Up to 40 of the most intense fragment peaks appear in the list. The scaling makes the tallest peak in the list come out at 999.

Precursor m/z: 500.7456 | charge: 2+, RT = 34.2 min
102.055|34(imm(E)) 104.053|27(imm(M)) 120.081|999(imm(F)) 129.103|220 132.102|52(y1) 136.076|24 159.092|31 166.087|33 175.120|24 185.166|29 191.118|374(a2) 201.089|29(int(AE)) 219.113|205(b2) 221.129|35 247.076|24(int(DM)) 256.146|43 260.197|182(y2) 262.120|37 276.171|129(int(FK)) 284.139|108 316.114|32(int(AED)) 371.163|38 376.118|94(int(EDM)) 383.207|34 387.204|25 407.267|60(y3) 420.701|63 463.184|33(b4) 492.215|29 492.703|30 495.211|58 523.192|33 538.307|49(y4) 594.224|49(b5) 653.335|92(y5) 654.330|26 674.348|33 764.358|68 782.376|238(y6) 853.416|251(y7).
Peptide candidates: {"FAEDMFKL": "very high"}
Chemical formula: C47H69N9O13S; Mass error: +3.1 ppm; Matched intensity: 74%; Bonds covered: 7 of 7; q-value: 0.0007; Measured neutral mass: 999.477 Da; Residues the ladder does not order: none

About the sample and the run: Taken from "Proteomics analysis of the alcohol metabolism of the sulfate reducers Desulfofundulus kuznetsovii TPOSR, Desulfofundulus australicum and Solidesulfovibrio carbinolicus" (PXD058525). Sample details: organism: Desulfofundulus kuznetsovii; strain: TPOSR; material: cells; genotype: wild type; treatment: electron donor: butanol; dose: 5 mM; medium: sulfate basal medium with cobalt and vitamin B12; time: mid-exponential phase; setting: 55 °C. The protease here was trypsin. MS2 spectra: HCD, acquired on Orbitrap Exploris 480.